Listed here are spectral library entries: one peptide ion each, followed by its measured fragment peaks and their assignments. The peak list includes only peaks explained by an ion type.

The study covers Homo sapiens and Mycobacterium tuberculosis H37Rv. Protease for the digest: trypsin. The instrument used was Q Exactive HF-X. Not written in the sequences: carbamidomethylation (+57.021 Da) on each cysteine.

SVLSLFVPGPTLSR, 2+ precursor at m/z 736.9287
1) 120.081 ; intensité 101 (Imm-F)
2) 159.113 ; intensité 135 (a2)
3) 175.119 ; intensité 40 (y1)
4) 183.113 ; intensité 36 (int(LS-H2O))
5) 187.108 ; intensité 147 (b2)
6) 201.124 ; intensité 36 (int(LS))
7) 294.181 ; intensité 51 (int(PTL-H2O))
8) 300.191 ; intensité 45 (b3)
9) 312.191 ; intensité 60 (int(PTL))
10) 348.191 ; intensité 45 (int(SLF))
11) 351.203 ; intensité 49 (int(VPGP))
12) 369.213 ; intensité 141 (b4-H2O)
13) 482.298 ; intensité 43 (b5-H2O)
14) 629.364 ; intensité 57 (b6-H2O)
15) 710.386 ; intensité 43 (y7-NH3)
16) 727.409 ; intensité 1000 (y7)
17) 826.475 ; intensité 228 (y8)
18) 973.544 ; intensité 422 (y9)
19) 1086.628 ; intensité 75 (y10)
20) 1173.659 ; intensité 141 (y11)
21) 1286.745 ; intensité 45 (y12)
Probability correct: 0.99

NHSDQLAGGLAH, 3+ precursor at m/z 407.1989
1) 101.071 ; intensité 170 (Imm-Q)
2) 110.072 ; intensité 370 (Imm-H)
3) 156.077 ; intensité 1000 (y1)
4) 209.103 ; intensité 56 (y2-H2O)
5) 227.114 ; intensité 373 (y2)
6) 228.135 ; intensité 111 (int(GGL))
7) 235.083 ; intensité 81 (b2-NH3)
8) 252.109 ; intensité 250 (b2)
9) 299.172 ; intensité 55 (int(LAGG))
10) 340.198 ; intensité 70 (y3)
11) 397.220 ; intensité 70 (y4)
12) 454.168 ; intensité 230 (b4)
13) 454.241 ; intensité 365 (y5)
14) 525.278 ; intensité 187 (y6)
15) 564.216 ; intensité 62 (b5-H2O)
16) 565.200 ; intensité 84 (b5-NH3)
17) 582.227 ; intensité 658 (b5)
18) 695.312 ; intensité 141 (b6)
Probability correct: 0.99

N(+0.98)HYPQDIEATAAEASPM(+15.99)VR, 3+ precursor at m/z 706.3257
1) 101.071 ; intensité 581 (Imm-Q)
2) 102.055 ; intensité 361 (Imm-E)
3) 110.071 ; intensité 287 (Imm-H)
4) 253.092 ; intensité 341 (b2)
5) 416.155 ; intensité 325 (b3)
6) 454.275 ; intensité 289 (y4-CH4SO)
7) 474.235 ; intensité 486 (y9^2)
8) 499.715 ; intensité 554 (b8^2)
9) 518.275 ; intensité 614 (y4)
10) 541.310 ; intensité 367 (y5-CH4SO)
11) 576.748 ; intensité 286 (b10-H2O^2)
12) 577.253 ; intensité 428 (b10-NH3^2)
13) 605.306 ; intensité 773 (y5)
14) 612.345 ; intensité 299 (y6-CH4SO)
15) 676.348 ; intensité 855 (y6)
16) 741.390 ; intensité 596 (y7-CH4SO)
17) 756.297 ; intensité 303 (b6)
18) 805.387 ; intensité 659 (y7)
19) 812.429 ; intensité 726 (y8-CH4SO)
20) 869.383 ; intensité 726 (b7)
21) 876.425 ; intensité 1000 (y8)
22) 947.464 ; intensité 296 (y9)
23) 998.417 ; intensité 449 (b8)
24) 1069.457 ; intensité 281 (b9)
25) 1152.498 ; intensité 376 (b10-H2O)
Probability correct: 0.95

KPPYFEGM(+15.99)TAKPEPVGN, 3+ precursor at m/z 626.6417
1) 105.066 ; intensité 66 (b2-NH3^2)
2) 120.081 ; intensité 153 (Imm-F)
3) 133.061 ; intensité 960 (y1)
4) 136.076 ; intensité 93 (Imm-Y)
5) 169.133 ; intensité 250 (int(PV-CO))
6) 172.071 ; intensité 57 (y2-H2O)
7) 173.056 ; intensité 1000 (y2-NH3)
8) 190.082 ; intensité 709 (y2)
9) 197.128 ; intensité 114 (int(PV))
10) 199.108 ; intensité 73 (int(PE-CO))
11) 208.144 ; intensité 43 (b2-H2O)
12) 226.155 ; intensité 142 (b2)
13) 227.102 ; intensité 227 (int(PE))
14) 254.150 ; intensité 61 (int(PVG))
15) 324.154 ; intensité 84 (int(PEP))
16) 355.197 ; intensité 62 (int(KPE))
17) 386.202 ; intensité 77 (y4)
18) 423.224 ; intensité 108 (int(PEPV))
19) 612.297 ; intensité 41 (y6)
20) 633.335 ; intensité 69 (b5)
21) 634.286 ; intensité 49 (int(PPYFE))
22) 737.856 ; intensité 58 (b13-H2O^2)
23) 740.391 ; intensité 51 (y7)
24) 746.861 ; intensité 321 (b13^2)
25) 762.380 ; intensité 72 (b6)
26) 795.382 ; intensité 52 (b14^2)
27) 811.431 ; intensité 42 (y8)
28) 819.400 ; intensité 84 (b7)
29) 844.917 ; intensité 72 (b15^2)
30) 873.429 ; intensité 47 (b16^2)
31) 1074.527 ; intensité 92 (b10-CH4SO)
32) 1138.527 ; intensité 196 (b10)
33) 1266.611 ; intensité 75 (b11)
Probability correct: 0.99